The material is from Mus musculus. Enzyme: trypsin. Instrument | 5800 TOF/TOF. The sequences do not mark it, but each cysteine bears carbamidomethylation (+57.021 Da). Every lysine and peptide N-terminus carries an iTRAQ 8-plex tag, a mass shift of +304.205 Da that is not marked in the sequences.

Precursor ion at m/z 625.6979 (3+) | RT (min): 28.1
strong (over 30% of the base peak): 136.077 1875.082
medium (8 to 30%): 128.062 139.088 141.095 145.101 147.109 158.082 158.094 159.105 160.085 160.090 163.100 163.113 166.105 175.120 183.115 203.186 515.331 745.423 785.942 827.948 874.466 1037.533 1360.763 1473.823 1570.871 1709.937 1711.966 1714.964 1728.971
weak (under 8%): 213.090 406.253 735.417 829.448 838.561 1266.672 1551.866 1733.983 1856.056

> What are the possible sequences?
TKYETELNLR
Probability: 0.99

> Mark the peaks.
175.120 y1+ +R | 515.331 y4+ +LNL | 745.423 y6+ +TE | 874.466 y7+ +E | 1037.533 y8+ +Y | 735.417 y9++ +K | 838.561 b2+ +TK | 1360.763 b6+ | 158.094 y1-NH3+ | 1570.871 b8-NH3+ | 785.942 b8-NH3++ | 1875.082 prec+ | 136.077 immonium Y